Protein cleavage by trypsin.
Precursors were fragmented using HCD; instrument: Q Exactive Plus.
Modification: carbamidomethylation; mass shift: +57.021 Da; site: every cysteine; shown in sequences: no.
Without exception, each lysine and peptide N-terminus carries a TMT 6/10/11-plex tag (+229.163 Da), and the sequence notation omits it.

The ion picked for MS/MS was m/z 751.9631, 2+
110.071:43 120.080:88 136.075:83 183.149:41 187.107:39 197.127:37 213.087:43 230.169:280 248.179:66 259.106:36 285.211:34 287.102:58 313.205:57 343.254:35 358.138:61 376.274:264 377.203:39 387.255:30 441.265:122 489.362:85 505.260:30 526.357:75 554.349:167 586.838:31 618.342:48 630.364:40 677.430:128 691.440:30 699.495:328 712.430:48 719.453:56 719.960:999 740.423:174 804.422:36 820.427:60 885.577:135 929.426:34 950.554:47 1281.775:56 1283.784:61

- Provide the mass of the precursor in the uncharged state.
  Computed: 1501.912 Da. Method: (m/z − 1.00728) × 2.

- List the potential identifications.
  M[+15.9949]QIWPLIK
P(correct): 99%
Next best: none

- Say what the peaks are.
  y1 376.274; y2 489.362; y4 699.495; y5 885.577; b1 377.203; b2 505.260; b3 618.342; b4 804.422; b2-CH4SO 441.265; b3-CH4SO 554.349; b4-CH4SO 740.423; p-CH4SO++ 719.960; cleaved tag 230.169